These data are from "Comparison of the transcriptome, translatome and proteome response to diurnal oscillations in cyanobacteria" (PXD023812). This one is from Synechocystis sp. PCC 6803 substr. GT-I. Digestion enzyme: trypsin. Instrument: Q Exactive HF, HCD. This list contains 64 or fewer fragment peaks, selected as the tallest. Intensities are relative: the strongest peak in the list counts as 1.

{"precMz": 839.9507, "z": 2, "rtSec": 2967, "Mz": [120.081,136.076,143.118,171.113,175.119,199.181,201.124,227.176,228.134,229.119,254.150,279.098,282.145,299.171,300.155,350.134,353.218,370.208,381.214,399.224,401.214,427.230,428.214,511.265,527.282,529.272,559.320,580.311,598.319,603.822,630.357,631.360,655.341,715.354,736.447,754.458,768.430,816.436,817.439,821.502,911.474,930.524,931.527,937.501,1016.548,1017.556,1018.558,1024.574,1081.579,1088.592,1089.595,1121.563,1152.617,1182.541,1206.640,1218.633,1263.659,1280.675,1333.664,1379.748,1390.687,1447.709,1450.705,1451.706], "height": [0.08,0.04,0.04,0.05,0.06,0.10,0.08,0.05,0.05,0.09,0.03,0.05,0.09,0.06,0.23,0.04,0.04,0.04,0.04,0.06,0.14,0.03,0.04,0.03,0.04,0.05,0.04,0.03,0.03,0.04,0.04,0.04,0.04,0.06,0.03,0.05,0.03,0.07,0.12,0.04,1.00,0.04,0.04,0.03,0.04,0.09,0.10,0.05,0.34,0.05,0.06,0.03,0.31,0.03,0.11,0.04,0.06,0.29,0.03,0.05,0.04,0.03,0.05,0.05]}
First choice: EVAVQAGIPVWQPER (confident, 99%)
Modifications: none
Mass error: +1.8 ppm
Cleavages seen: 11 of 14
Protein match: Methionyl-tRNA formyltransferase (fmt, Q55163)
Neutral mass: 1677.887 Da
Marked peaks: 143.12 is VA-CO internal, 171.11 is VA internal, 175.12 is y1, 201.12 is a2, 228.13 is VQ internal, 229.12 is b2, 282.15 is b3-H2O, 299.17 is AVQ internal, 300.16 is b3, 370.21 is AVQA internal, 381.21 is b4-H2O, 399.22 is b4, 401.21 is y3, 511.27 is y4-H2O, 527.28 is b5, 529.27 is y4, 580.31 is b6-H2O, 598.32 is b6, 655.34 is b7, 715.35 is y5, 768.43 is b8, 911.47 is y7, 1081.58 is y9, 1152.62 is y10, 1263.66 is y11-NH3, 1280.68 is y11, 1379.75 is y12